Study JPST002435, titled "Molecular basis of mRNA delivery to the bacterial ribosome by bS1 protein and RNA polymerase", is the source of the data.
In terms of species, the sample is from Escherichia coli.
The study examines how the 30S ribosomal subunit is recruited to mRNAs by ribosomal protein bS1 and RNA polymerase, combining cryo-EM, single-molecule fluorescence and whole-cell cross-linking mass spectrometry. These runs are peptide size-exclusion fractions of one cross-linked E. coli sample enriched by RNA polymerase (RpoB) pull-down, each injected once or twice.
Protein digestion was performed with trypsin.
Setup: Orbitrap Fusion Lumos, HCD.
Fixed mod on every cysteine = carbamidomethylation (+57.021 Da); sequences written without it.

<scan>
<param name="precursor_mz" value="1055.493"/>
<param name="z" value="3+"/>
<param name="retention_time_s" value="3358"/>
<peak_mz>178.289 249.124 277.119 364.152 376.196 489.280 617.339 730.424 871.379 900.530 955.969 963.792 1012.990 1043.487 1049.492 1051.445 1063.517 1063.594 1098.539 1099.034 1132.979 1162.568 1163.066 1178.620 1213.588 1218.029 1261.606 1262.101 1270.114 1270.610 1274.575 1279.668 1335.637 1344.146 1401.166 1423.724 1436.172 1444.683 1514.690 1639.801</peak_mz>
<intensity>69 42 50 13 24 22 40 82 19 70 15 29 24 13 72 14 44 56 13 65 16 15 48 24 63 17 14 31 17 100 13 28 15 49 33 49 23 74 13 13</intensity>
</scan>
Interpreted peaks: 1270.610 is y23 2+, 730.424 is y6, 1444.683 is y26 2+, 1049.492 is prec-H2O 3+, 900.530 is y8, 1099.034 is y20 2+, 1213.588 is y22 2+, 1063.594 is y9, 277.119 is b2, 1423.724 is y13, 1344.146 is y24 2+, 1163.066 is y21 2+, 1063.517 is y19 2+, 249.124 is a2, 617.339 is y5, 1401.166 is y25 2+, 1262.101 is y23-NH3 2+, 1279.668 is y11, 1178.620 is y10, 1012.990 is y18 2+, 376.196 is y3, 1436.172 is y26-NH3 2+, 489.280 is y4, 871.379 is b15 2+, 1218.029 is b22 2+, 1132.979 is b20 2+, 1335.637 is y24-NH3 2+, 955.969 is y17 2+, 1051.445 is b19 2+, 1261.606 is y23-H2O 2+, 364.152 is b3, 1639.801 is y15, 1274.575 is b23 2+
Interpretation: FESNFNTQATNRN(deam)TDGSTDYGILQINSR, 80%; alternatively FESNFNTQATN(deam)RNTDGSTDYGILQINSR, 10%
The peaks do not settle the modification site.
Protein's organism: Gallus gallus
Observed mass: 3163.457 Da